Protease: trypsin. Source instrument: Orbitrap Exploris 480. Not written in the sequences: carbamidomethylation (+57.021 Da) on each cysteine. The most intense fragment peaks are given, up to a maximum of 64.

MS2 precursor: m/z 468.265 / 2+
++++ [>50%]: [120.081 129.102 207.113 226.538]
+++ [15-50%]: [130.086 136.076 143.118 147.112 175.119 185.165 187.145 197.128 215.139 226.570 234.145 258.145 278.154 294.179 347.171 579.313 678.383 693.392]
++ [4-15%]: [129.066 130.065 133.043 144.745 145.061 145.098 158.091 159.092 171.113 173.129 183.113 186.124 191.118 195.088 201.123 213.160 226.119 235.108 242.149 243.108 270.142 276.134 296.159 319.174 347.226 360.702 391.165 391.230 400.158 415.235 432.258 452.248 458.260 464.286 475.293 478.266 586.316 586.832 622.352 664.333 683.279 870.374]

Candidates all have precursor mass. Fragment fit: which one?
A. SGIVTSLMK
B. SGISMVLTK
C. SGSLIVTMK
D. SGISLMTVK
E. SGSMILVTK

The answer is A, SGIVTSLMK. Matched b and y ion counts: 9 for A, 4 for B, 5 for C, 7 for D and 3 for E.

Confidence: confident, 99%
Peaks accounted for: y1-H2O+ at 129.102; y6+ at 678.383; y1+ at 147.112; y5+ at 579.313; y2+ at 278.154; y1-NH3+ at 130.086; b3+ at 258.145; b5+ at 458.260; b2+ at 145.061; y3+ at 391.230; y4+ at 478.266